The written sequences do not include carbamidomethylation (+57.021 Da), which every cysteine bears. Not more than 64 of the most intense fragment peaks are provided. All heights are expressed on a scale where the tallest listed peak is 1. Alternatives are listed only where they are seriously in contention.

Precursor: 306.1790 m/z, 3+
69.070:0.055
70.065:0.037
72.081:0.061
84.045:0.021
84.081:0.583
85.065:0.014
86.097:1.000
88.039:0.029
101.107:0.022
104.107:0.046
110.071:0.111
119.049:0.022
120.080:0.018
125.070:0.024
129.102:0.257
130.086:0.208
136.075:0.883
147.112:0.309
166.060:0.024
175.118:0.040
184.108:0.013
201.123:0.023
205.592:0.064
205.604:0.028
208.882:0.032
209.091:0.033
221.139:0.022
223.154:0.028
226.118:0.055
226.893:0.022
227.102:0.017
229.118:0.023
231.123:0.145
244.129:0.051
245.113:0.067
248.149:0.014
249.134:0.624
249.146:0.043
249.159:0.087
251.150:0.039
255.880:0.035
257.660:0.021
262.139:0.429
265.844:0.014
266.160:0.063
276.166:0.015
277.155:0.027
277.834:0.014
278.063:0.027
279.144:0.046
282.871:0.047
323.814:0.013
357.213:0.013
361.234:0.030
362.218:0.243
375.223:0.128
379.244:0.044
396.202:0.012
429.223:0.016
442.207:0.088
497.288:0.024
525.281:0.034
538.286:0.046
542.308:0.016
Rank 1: KHIYIDK
Confidence in the match: 99%
Lower-ranked matches: none
Chemical formula: C43H69N11O11 | Monoisotopic mass: 915.5178 Da | Intensity explained: 82% | Bond coverage: 5 of 6 | Source protein: Succinate--CoA ligase [ADP/GDP-forming] subunit alpha, mitochondrial (Suclg1, Q9WUM5) | Taxon: Mus musculus | Observed mass: 915.515 Da | Order not shown by the fragments: K1-H2
Labelled peaks: Imm-K-NH3 84.081 | Imm-L/I 86.097 | Imm-D 88.039 | a1+ 101.107 | Imm-H 110.071 | b2-NH3++ 125.070 | y1-H2O+ 129.102 | y1-NH3+ 130.086 | Imm-Y 136.075 | y1+ 147.112 | internal ID-CO 201.123 | internal HI-CO 223.154 | internal ID 229.118 | y2-H2O+ 244.129 | y2-NH3+ 245.113 | b2-H2O+ 248.149 | b2-NH3+ 249.134 | internal IY-CO 249.159 | internal HI 251.150 | y2+ 262.139 | b2+ 266.160 | internal IY 277.155 | y3-H2O+ 357.213 | b3-H2O+ 361.234 | b3-NH3+ 362.218 | y3+ 375.223 | b3+ 379.244 | b4-NH3+ 525.281 | y4+ 538.286 | b4+ 542.308

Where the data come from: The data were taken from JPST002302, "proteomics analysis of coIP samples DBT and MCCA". Biological source: Mus musculus. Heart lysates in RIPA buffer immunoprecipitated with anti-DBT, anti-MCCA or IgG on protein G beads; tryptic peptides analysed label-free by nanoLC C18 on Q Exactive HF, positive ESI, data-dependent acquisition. Recorded for this sample: treatment: anti-MCCA antibody pull-down. Protease used: trypsin. The method of fragmentation was HCD.